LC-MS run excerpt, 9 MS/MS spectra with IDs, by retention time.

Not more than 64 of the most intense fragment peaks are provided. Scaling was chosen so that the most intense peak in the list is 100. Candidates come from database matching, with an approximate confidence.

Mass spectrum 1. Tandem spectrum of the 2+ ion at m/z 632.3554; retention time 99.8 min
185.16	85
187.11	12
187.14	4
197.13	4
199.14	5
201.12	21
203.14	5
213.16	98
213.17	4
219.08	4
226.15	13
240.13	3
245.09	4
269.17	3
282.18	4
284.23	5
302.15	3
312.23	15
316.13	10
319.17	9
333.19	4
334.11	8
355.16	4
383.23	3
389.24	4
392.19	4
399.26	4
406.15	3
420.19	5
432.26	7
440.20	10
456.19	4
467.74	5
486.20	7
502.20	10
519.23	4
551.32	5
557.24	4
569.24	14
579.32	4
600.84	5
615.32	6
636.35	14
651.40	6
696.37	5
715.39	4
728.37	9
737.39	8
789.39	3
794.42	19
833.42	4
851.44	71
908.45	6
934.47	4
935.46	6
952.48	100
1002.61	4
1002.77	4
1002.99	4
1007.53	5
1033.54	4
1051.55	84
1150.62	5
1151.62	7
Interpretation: IVVTGGTGFIGSR, 99%
Matched intensity: 72%
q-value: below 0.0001
Peak identities: 952.48 = y10, 213.16 = b2, 185.16 = a2, 1051.55 = y11, 851.44 = y9, 201.12 = internal-VT, 794.42 = y8, 312.23 = b3, 636.35 = y6, 319.17 = y3, 737.39 = y7, 432.26 = y4, 1151.62 = y12 isotope, 935.46 = y10-17, 1150.62 = y12, 284.23 = a3, 467.74 = y10-18^2, 199.14 = internal-VV, 579.32 = y5, 833.42 = y9-18, 1033.54 = y11-18, 934.47 = y10-18, 302.15 = y3-17

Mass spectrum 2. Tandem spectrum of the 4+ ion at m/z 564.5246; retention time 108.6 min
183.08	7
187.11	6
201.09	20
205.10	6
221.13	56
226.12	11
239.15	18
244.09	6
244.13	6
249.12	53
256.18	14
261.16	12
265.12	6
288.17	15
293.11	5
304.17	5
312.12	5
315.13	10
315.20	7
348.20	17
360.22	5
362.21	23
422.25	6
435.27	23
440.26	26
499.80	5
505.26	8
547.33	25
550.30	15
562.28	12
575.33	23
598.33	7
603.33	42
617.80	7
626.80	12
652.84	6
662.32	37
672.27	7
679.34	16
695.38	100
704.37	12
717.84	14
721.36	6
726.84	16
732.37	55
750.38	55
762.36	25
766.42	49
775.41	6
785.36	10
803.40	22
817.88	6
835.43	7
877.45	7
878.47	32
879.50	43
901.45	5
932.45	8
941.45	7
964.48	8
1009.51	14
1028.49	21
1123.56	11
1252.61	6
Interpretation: VRPSYEAEAENMKAEDFIR, 99%
Matched intensity: 52%
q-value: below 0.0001
Peak identities: 750.38 = y6, 732.37 = b6, 603.33 = b5, 662.32 = y11^2, 878.47 = y7, 440.26 = b4, 762.36 = y13^2, 575.33 = a5, 435.27 = y3, 803.40 = b7, 201.09 = internal-EA, 239.15 = b2-17, 679.34 = y5, 726.84 = y12^2, 550.30 = y4, 717.84 = y12-18^2, 1009.51 = y8, 256.18 = b2, 562.28 = y9^2, 704.37 = a6, 626.80 = y10^2, 1123.56 = y9, 315.13 = internal-AEN, 932.45 = b8, 505.26 = y8^2, 183.08 = internal-EA-18, 617.80 = y10-18^2, 422.25 = b4-18, 817.88 = y14-18^2, 265.12 = internal-YE-28, 1252.61 = y10, 775.41 = a7, 244.09 = internal-EN, 293.11 = internal-YE

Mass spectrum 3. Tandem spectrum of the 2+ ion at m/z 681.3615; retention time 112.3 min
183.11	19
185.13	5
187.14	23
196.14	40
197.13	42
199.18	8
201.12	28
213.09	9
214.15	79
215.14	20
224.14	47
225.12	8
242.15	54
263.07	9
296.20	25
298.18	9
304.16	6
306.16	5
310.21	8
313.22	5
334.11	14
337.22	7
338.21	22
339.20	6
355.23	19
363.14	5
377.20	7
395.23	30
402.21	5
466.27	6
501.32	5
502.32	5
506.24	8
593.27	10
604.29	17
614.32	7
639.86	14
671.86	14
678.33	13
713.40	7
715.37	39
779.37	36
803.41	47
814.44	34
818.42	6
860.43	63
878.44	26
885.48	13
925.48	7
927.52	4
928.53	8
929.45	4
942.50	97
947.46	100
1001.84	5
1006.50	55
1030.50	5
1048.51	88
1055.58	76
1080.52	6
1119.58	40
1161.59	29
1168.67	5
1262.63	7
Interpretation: VTLTSGPLSEAMR, 99%
Matched intensity: 31%
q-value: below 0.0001
Peak identities: 947.46 = y9, 1048.51 = y10, 860.43 = y8, 803.41 = y7, 1161.59 = y11, 201.12 = b2, 296.20 = b3-18, 183.11 = b2-18, 593.27 = y5, 298.18 = internal-PLS, 506.24 = y4, 377.20 = y3, 402.21 = y7^2, 1030.50 = y10-18, 306.16 = y2, 929.45 = y9-18
Further peaks fit a co-eluting peptide: QLIGAVTNM(+15.99)IER (2+, m/z 680.87): 242.15 = b2, 304.16 = y2, 355.23 = b3, 678.33 = y5, 779.37 = y6, 878.44 = y7, 1006.50 = y9, 1119.58 = y10

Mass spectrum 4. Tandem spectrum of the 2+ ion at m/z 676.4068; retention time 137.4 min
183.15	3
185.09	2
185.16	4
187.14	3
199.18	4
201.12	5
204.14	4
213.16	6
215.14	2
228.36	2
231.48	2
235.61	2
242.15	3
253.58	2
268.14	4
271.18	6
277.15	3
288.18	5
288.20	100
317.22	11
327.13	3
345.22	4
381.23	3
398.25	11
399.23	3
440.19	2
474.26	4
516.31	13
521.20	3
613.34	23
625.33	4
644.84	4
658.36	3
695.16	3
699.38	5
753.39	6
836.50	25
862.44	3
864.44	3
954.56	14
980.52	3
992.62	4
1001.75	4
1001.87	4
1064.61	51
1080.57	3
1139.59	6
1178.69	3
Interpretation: LGARPILDLDLR, 90%
Matched intensity: 58%
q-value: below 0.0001
Peak identities: 288.20 = y2, 1064.61 = b10, 836.50 = b8, 954.56 = y8, 516.31 = y4, 398.25 = b4, 271.18 = y2-17, 381.23 = b4-17, 242.15 = b3

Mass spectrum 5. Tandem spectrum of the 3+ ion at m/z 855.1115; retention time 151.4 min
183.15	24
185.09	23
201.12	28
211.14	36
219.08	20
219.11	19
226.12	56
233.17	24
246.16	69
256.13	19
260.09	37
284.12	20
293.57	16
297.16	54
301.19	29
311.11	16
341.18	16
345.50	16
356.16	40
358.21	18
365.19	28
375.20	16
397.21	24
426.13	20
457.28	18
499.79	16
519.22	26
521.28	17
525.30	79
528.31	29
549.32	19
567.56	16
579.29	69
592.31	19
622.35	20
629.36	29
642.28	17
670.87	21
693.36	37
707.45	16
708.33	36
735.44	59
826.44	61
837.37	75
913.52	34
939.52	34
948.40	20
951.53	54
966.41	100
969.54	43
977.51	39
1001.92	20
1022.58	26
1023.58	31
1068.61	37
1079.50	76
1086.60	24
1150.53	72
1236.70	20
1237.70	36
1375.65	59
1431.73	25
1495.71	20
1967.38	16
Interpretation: KPDALPIFSVPSGNYGNLTAGVM(+15.99)AK, 90%
Matched intensity: 38%
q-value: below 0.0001
Peak identities: 525.30 = b5, 735.44 = b7, 951.53 = b9-18, 969.54 = b9, 356.16 = internal-PSGN, 977.51 = y10, 693.36 = y7, 1068.61 = b10, 913.52 = y10-64, 528.31 = y6-64, 301.19 = y3-64, 629.36 = y7-64, 365.19 = y3, 201.12 = y2-17, 519.22 = internal-PSGNY, 1431.73 = y15-64, 397.21 = internal-PDAL, 1495.71 = y15, 284.12 = internal-PDA, 622.35 = b6, 592.31 = y6, 358.21 = internal-PIF, 457.28 = y5-64, 521.28 = y5, 341.18 = b3, 707.45 = a7
Further peaks fit a co-eluting peptide: VSSLADYM(+15.99)ASFPQALEEEGFEAR (3+, m/z 855.06): 246.16 = y2, 375.20 = y3, 579.29 = y5, 708.33 = y6, 837.37 = y7, 966.41 = y8, 1079.50 = y9, 1150.53 = y10, 1375.65 = y12

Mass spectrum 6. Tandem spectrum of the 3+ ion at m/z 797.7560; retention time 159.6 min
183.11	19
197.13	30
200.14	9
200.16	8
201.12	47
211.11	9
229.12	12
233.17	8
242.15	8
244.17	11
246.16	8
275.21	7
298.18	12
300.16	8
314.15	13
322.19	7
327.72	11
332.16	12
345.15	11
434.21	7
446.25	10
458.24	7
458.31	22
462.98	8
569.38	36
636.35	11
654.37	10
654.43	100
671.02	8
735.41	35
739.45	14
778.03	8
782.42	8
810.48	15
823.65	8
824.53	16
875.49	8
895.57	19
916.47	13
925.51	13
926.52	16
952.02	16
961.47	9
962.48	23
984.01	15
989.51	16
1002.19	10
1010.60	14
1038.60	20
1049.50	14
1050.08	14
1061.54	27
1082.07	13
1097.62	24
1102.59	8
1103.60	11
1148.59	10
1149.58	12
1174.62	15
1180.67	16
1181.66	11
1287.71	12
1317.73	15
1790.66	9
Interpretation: EVPVTGWLQHM(+15.99)SDAGIPVLVAR, 90%
Matched intensity: 40%
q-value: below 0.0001
Peak identities: 654.43 = y6, 201.12 = a2, 1097.62 = y11, 458.31 = y4, 895.57 = y9, 952.02 = y18-64^2, 824.53 = y8, 1180.67 = y12-64, 1317.73 = y13-64, 984.01 = y18^2, 1010.60 = y10, 1082.07 = y20^2, 229.12 = b2, 298.18 = a3, 345.15 = internal-TGW, 327.72 = y6^2, 211.11 = b2-18, 246.16 = y2, 242.15 = internal-AGI, 458.24 = internal-TGWL
Further peaks fit a co-eluting peptide: GITNLHVPNDIIIDASM(+15.99)PVVVR (3+, m/z 797.10): 569.38 = y5, 636.35 = b6, 735.41 = b7, 989.51 = y9, 1061.54 = b10, 1102.59 = y10, 1174.62 = b11

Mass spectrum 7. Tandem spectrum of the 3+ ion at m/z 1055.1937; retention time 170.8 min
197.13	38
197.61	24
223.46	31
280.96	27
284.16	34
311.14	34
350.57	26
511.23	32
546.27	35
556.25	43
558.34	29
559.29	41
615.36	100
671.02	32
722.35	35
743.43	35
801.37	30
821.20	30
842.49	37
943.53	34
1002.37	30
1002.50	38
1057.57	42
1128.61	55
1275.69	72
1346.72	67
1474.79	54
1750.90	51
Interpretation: GGFGSSVTPVSQFYFQQAFANTVQGPWKK, 90%
Matched intensity: 62%
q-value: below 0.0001
Peak identities: 615.36 = y5, 1275.69 = y11, 1346.72 = y12, 1128.61 = y10, 1474.79 = y13, 1057.57 = y9, 559.29 = internal-PVSQF, 197.13 = internal-PV, 842.49 = y7, 743.43 = y6, 722.35 = internal-PVSQFY, 943.53 = y8, 311.14 = internal-FY, 284.16 = internal-PVS, 558.34 = y4

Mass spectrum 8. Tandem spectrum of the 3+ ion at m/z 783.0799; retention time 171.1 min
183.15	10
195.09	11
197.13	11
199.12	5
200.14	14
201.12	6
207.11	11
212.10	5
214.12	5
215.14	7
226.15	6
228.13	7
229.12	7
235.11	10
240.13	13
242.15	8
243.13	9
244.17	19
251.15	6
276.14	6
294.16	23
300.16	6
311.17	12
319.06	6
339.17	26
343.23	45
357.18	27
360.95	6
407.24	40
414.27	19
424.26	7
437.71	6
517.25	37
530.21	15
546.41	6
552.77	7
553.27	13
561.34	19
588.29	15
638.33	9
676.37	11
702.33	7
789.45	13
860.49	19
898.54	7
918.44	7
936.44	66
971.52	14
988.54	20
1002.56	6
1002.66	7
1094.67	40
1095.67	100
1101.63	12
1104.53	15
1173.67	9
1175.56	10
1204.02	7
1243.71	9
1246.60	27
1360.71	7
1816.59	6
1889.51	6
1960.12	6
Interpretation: HGVIPTDTDPAAALQALDFAPVK, 98%
Matched intensity: 56%
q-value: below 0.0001
Peak identities: 936.44 = b9, 343.23 = y3, 407.24 = b4, 517.25 = b10^2, 1246.60 = b13, 294.16 = b3, 988.54 = y9, 860.49 = y8, 561.34 = y5, 414.27 = y4, 588.29 = b12^2, 530.21 = internal-PTDTD, 1104.53 = b11, 971.52 = y9-17, 789.45 = y7, 240.13 = internal-PAA, 1101.63 = y10, 311.17 = internal-PAAA, 197.13 = internal-PV, 195.09 = b2, 676.37 = y6, 1175.56 = b12, 1243.71 = y12, 242.15 = internal-LQ, 229.12 = internal-LD, 552.77 = b11^2, 918.44 = b9-18, 424.26 = internal-PAAAL, 276.14 = b3-18, 201.12 = internal-LD-28, 300.16 = internal-ALD, 214.12 = internal-AAA

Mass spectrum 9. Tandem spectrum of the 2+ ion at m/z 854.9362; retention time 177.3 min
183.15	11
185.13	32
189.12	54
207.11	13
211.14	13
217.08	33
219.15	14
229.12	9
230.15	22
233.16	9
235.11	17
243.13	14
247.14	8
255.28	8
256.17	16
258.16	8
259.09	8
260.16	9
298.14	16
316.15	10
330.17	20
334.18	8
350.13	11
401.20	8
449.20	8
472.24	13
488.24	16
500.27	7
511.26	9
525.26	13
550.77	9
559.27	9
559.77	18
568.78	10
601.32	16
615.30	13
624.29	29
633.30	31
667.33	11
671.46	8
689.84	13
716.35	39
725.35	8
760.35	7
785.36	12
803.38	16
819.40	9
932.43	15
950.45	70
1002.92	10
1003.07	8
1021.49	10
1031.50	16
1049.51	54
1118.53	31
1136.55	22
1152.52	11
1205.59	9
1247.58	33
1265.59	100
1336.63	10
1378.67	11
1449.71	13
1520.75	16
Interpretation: TKEELDSFVSELAALG, 99%
Matched intensity: 83%
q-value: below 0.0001
Peak identities: 1265.59 = b11, 950.45 = b8, 1049.51 = b9, 189.12 = y2, 716.35 = b6, 217.08 = internal-SE, 1247.58 = b11-18, 185.13 = internal-LA, 633.30 = b11^2, 1118.53 = b10-18, 624.29 = b11-18^2, 230.15 = b2, 1136.55 = b10, 330.17 = internal-SEL, 559.77 = b10-18^2, 235.11 = internal-SF, 803.38 = b7, 601.32 = b5, 256.17 = internal-LAA, 1520.75 = b14, 298.14 = internal-LDS-18, 488.24 = b4, 1031.50 = b9-18, 932.43 = b8-18, 219.15 = internal-FV-28, 243.13 = internal-EL, 525.26 = b9^2, 207.11 = internal-SF-28, 689.84 = b12^2, 1449.71 = b13, 785.36 = b7-18, 1378.67 = b12, 350.13 = internal-DSF, 316.15 = internal-LDS, 568.78 = b10^2, 260.16 = y3, 229.12 = internal-LD, 401.20 = internal-SELA, 725.35 = b13^2, 334.18 = internal-SFV, 247.14 = internal-FV, 259.09 = internal-EE, 449.20 = internal-DSFV, 500.27 = internal-KEEL

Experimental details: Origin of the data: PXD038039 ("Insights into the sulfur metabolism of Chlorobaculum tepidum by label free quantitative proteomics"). Sample: Chlorobaculum tepidum TLS. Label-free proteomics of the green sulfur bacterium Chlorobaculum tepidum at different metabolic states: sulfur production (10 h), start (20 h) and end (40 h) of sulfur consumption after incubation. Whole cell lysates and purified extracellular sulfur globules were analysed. Experimental condition: material: whole cell lysate; time: 40 hours post incubation. The peptides come from proteins digested with trypsin. The fragments were produced by HCD.